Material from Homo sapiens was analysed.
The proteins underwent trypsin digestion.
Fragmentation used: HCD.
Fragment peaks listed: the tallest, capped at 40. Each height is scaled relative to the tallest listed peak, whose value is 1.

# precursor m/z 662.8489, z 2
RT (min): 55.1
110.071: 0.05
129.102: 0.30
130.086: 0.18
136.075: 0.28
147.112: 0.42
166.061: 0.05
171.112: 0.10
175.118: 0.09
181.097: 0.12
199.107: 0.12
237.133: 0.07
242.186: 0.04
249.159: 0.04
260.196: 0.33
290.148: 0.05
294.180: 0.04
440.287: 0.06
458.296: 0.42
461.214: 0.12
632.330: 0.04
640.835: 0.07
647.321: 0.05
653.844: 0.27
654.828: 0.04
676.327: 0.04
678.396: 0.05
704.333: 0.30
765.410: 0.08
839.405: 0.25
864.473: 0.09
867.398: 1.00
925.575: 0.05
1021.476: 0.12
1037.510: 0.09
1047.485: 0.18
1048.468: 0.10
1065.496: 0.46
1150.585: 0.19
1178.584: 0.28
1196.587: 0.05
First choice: (+42.01)-RFDVSGYPTLK
Conf.: low, 50%
Runners-up: (+42.01)-RFDVSGYPTIK, low, 50%
Leucine and isoleucine cannot be told apart here.
Fragment matches under the best match: {"y_1-18": 129.102, "y_1-17": 130.086, "immonium Y": 136.075, "y_1": 147.112, "PT-28 internal": 171.112, "PT-18 internal": 181.097, "PT internal": 199.107, "y_2-18": 242.186, "y_2": 260.196, "y_4-18": 440.287, "y_4": 458.296, "b_3": 461.214, "b_5": 647.321, "precursor-18(2+)": 653.844, "b_6": 704.333, "y_7": 765.410, "a_7": 839.405, "y_8": 864.473, "b_7": 867.398, "b_9-18": 1047.485, "b_9-17": 1048.468, "b_9": 1065.496, "a_10": 1150.585, "b_10": 1178.584}